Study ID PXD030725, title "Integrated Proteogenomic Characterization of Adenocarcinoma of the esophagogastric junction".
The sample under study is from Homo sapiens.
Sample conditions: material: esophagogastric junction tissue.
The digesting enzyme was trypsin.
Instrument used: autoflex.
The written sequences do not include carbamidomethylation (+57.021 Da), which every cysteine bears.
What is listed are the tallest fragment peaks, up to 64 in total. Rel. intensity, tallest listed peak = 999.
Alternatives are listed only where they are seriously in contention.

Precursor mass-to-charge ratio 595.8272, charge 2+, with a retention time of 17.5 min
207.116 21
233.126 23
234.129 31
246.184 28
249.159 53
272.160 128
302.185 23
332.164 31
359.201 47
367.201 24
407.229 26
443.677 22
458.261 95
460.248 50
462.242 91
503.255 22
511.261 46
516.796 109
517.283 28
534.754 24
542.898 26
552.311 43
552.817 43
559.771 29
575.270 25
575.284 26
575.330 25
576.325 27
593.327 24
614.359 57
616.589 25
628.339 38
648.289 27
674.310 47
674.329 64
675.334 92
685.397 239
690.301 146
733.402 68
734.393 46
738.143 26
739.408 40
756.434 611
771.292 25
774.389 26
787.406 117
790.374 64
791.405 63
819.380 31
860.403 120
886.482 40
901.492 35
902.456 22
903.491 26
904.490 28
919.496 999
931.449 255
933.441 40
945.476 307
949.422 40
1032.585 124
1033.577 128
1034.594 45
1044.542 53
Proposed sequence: SAIYAARPDVK
How sure: confident, 99%
Modified residues: none
Calculated monoisotopic mass: 1189.6455 Da
Intensity explained: 60%
Cleavages seen: 9 of 10
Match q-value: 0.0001
Protein match: Alpha-adducin (ADD1, P35611)
Protein's organism: Homo sapiens
Observed mass: 1189.640 Da
Residues whose order the peaks leave open: P8-D9
Fragment matches:
mz,ion
246.184,y2
458.261,y4
614.359,y5
685.397,y6
756.434,y7
919.496,y8
460.248,y8 2+
1032.585,y9
516.796,y9 2+
552.311,y10 2+
272.160,b3
733.402,b7
367.201,b7 2+
945.476,b9
1044.542,b10
739.408,y7-NH3
901.492,y8-H2O
902.456,y8-NH3
462.242,YAAR internal
552.817,y10 2+ M+1